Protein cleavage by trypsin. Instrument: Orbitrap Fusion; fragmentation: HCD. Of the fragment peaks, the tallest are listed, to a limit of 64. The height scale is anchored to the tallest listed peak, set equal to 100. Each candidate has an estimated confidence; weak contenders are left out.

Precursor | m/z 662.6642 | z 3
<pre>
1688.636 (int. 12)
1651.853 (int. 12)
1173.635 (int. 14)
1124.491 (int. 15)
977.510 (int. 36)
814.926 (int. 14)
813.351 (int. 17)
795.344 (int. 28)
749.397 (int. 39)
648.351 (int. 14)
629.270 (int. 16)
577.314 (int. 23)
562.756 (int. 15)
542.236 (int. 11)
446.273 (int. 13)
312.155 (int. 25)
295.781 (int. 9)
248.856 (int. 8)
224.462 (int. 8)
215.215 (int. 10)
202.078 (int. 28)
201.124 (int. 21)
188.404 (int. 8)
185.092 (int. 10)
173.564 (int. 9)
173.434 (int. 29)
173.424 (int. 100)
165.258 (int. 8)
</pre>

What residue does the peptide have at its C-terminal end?
R (arginine).

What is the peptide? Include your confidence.
PSHGYSPSPVDITAMALSR
Est. probability: 0.99

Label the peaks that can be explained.
b2 (185.09) | internal LS (201.12) | internal PVD (312.16) | y4 (446.27) | b5 (542.24) | b11++ (562.76) | y5 (577.31) | b6 (629.27) | y6 (648.35) | y7 (749.40) | b8-H2O (795.34) | b8 (813.35) | y9 (977.51) | b11 (1124.49) | y11 (1173.64)

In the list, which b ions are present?
b2, b5, b6, b8 and b11.

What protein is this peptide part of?
Ryanodine receptor 1 (ryr1b, A0ABM3FC04, Salmo salar), residues 2885 to 2903.

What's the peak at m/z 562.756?
At m/z 562.756 the ion is b11++, which denotes the first 11 residues (PSHGYSPSPVD), charge 2+.

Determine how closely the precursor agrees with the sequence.
Using the theoretical m/z of 662.6632, one obtains an error of +1.6 ppm.